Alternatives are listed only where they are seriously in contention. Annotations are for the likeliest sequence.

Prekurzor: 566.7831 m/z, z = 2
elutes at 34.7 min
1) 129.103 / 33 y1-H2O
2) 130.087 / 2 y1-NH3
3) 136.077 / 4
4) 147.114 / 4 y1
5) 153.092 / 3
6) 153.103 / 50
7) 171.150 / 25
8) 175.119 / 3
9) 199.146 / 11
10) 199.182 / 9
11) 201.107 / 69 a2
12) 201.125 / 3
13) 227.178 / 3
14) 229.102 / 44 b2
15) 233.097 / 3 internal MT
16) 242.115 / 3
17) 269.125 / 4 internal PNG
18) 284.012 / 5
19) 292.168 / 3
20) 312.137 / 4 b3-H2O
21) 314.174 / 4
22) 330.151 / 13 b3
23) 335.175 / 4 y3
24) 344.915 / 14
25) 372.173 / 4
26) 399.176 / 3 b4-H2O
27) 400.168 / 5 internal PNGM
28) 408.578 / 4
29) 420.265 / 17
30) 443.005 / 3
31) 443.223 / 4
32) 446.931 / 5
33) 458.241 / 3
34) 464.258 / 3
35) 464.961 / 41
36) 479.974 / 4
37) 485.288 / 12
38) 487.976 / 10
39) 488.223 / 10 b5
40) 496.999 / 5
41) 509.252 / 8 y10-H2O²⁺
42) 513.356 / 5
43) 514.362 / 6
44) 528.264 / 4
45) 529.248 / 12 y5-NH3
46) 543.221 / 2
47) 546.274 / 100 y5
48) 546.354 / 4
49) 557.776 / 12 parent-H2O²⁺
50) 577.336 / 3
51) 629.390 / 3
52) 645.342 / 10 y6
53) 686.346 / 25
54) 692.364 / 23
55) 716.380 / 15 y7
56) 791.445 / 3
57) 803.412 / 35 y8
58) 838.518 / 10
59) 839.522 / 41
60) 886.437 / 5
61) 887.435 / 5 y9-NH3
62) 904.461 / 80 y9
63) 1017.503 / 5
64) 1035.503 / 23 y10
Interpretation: PMTSAVPNGMK
Confidence: 0.99
Formula: C47H81N13O15S2 | Calculated monoisotopic mass: 1131.5417 Da | Error: +8.8 ppm | Cleavages seen: 8 of 10 | Taxon: Homo sapiens | Precursor neutral mass: 1131.552 Da | Stretches of unproven order: P7-N8, G9-M10

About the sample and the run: Organism: Homo sapiens. Digestion was done with trypsin. Fragmentation type: HCD.